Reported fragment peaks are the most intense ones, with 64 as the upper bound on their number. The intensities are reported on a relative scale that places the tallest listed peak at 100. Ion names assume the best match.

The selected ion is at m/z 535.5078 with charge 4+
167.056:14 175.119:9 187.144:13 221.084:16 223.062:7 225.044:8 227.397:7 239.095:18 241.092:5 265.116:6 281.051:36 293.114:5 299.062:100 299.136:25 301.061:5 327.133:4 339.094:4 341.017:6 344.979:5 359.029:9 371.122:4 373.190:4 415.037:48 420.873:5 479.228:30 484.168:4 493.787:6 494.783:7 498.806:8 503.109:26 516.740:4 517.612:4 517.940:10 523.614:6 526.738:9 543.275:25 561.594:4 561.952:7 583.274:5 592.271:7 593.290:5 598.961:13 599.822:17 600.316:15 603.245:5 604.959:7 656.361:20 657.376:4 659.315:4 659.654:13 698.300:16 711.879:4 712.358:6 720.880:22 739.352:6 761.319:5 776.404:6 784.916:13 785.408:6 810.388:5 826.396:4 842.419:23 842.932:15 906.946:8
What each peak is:
mz,ion
175.119,y1 +R
373.190,y6(2+)
479.228,y8(2+) +PD
543.275,y9(2+) +K
599.822,y10(2+) +I
656.361,y11(2+) +L
720.880,y12(2+) +E
784.916,y13(2+) +Q
523.614,y13(3+)
842.419,y14(2+) +D
561.952,y14(3+)
906.946,y15(2+) +E
604.959,y15(3+)
659.315,y16(3+) +Y
327.133,b2 +YY
711.879,y12-18(2+)
712.358,y12-17(2+)
776.404,y13-17(2+)
583.274,b9-17(2+)
299.136,a2
Potential peptides:
1) YYEDQELIKPDRNEGNR (0.99)
PTMs: none
Formula: C91H139N27O33
Mass error: -0.4 ppm
Bond coverage: 11 of 16
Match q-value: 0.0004
Measured neutral mass: 2138.002 Da
Order taken from the database: P10-D11, R12-N16

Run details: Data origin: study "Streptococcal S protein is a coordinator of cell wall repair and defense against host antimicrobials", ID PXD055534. The sample was sourced from Streptococcus pneumoniae D39. Sample details: strain: D39; material: cell lysate; medium: C+Y medium; time: exponential phase (OD600 0.2); extract: GFP-Trap pull-down. The sample was digested using trypsin. The mass spectrometer was Orbitrap Exploris 480.